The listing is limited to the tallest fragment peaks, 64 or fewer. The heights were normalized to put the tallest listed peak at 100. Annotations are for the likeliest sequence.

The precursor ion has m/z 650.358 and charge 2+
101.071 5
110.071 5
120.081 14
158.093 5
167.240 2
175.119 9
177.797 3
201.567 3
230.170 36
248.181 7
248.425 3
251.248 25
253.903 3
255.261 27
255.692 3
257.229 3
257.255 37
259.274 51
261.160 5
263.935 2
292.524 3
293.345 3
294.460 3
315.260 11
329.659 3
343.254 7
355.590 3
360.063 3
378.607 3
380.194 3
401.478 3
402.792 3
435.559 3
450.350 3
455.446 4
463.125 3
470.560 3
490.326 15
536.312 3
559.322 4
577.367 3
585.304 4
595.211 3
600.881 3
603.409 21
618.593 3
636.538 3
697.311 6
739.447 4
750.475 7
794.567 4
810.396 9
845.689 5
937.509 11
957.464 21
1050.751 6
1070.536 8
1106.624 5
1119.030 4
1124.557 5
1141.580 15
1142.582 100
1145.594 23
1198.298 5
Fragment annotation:
175.119: y1 +R
697.311: y5
810.396: y6 +I
957.464: y7 +F
343.254: b1 +(+229.16)-I
490.326: b2 +F
603.409: b3 +I
750.475: b4 +F
158.093: y1-NH3
315.260: a1
101.071: immonium Q
120.081: immonium F
230.170: intact tag
Plausible peptides:
  (+229.16)-IFIFQC(+57.02)SR [0.99]
PTMs: a TMT 6/10/11-plex tag on the N-terminus and carbamidomethylation on C6 | Molecular formula: C57[13C]4H95N14[15N]O14S | Calculated mass: 1298.7008 Da | Intensity explained: 27% | Observed mass: 1298.701 Da | Order taken from the database: Q5-S7

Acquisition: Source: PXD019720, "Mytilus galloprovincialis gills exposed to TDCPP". The analysed material came from Mytilus galloprovincialis. Experimental condition: run type: fraction series; material: gills; mixed conditions: control, solvent control (acetone) and TDCPP 10 µg/L at 7 and 28 days; extract: high pH reversed-phase peptide fraction; fraction: fraction 8. Protease used: trypsin. MS used: LTQ Orbitrap Elite.